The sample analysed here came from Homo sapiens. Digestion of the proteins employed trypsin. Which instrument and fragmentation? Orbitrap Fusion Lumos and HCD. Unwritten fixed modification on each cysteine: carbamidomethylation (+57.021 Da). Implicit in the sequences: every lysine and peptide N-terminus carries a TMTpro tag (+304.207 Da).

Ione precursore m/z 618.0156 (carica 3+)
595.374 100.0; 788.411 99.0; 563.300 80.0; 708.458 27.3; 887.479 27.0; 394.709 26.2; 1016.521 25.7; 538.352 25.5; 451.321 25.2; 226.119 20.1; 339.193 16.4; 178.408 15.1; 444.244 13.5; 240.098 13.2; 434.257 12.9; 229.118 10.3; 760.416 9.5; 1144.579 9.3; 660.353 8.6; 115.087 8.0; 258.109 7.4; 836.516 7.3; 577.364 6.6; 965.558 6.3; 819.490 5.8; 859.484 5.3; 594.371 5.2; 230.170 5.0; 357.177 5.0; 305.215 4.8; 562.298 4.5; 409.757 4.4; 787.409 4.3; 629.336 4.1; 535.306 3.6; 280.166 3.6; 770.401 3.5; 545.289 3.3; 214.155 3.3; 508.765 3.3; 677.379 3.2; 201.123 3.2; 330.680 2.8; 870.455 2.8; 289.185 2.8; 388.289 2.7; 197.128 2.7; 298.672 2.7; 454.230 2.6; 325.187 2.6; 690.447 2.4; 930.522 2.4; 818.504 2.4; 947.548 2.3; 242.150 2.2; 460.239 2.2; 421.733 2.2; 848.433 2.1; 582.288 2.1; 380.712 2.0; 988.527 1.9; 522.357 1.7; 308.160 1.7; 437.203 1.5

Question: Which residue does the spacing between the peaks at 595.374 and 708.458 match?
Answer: Observed difference: 113.084. Matching residue: leucine or isoleucine (L/I). Residue mass: 113.084.

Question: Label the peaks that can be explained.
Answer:
mz,ion
451.321,y1
538.352,y2
595.374,y3
708.458,y4
836.516,y5
965.558,y6
434.257,b1
563.300,b2
660.353,b3
788.411,b4
887.479,b5
1016.521,b6
1144.579,b7
577.364,y3-H2O
289.185,y3-H2O^2
690.447,y4-H2O
818.504,y5-H2O
819.490,y5-NH3
409.757,y5-H2O^2
947.548,y6-H2O
545.289,b2-H2O
770.401,b4-H2O
870.455,b5-NH3
535.306,a2
760.416,a4
859.484,a5
988.527,a6
201.123,internal VE-CO
214.155,internal QL-CO
226.119,internal PQ
229.118,internal VE
240.098,internal EQ-H2O
242.150,internal QL
258.109,internal EQ
325.187,internal PQV
357.177,internal QVE
454.230,internal EPQV
582.288,internal PQVEQ
305.215,cleaved tag

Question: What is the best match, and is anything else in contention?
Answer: EEPQVEQLGSK
Confidence: 99%
Lower-ranked matches: none

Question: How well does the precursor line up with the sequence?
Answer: Taking 618.0151 as the calculated m/z, the error equals +0.8 ppm.

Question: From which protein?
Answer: Uncharacterized protein C6orf47 (C6orf47, O95873), residues 76 to 86.